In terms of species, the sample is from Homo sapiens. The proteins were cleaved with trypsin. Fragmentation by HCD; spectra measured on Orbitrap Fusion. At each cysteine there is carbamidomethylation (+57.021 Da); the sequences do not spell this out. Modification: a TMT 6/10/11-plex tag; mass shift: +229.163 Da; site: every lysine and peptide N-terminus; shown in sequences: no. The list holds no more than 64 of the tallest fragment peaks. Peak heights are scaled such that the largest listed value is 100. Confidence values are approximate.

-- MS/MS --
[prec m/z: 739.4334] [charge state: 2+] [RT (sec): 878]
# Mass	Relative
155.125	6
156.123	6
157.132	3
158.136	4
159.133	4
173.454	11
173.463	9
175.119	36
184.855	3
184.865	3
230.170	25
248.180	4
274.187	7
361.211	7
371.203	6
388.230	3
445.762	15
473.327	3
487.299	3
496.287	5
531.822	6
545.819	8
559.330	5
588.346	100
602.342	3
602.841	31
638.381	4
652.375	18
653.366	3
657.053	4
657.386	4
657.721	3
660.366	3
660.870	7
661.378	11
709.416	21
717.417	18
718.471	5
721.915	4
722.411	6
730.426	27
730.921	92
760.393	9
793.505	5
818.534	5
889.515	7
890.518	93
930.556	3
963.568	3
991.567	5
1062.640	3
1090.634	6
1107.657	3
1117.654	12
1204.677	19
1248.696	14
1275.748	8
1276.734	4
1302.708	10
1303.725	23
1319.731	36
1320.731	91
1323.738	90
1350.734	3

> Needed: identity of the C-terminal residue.
The residue is arginine (R).

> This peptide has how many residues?
Peptide length = 9 residues.

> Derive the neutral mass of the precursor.
The expression (m/z − 1.00728) × 2 evaluates to 1476.852 Da.

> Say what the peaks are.
ion	m/z
y1 +R	175.119
y2 +V	274.187
y3 +N	388.230
y4 +V	487.299
y5 +T	588.346
y7 +GD	760.393
y8 +K	1117.654
y8++	559.330
b1 +M	361.211
b2 +K	718.471
b4 +GD	890.518
b4++	445.762
b5 +T	991.567
b5++	496.287
b6 +V	1090.634
b6++	545.819
b7 +N	1204.677
b7++	602.841
b8++ +V	652.375
y3-NH3	371.203
a5	963.568
a6	1062.640
prec-H2O++	730.426
prec-NH3++	730.921
intact tag	230.170

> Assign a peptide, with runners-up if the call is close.
  MKGDTVNVR, confident

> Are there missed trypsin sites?
Yes, 1: after K2.

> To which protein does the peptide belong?
Outer dense fiber protein 2 (ODF2, Q5BJF6), residues 48 to 56.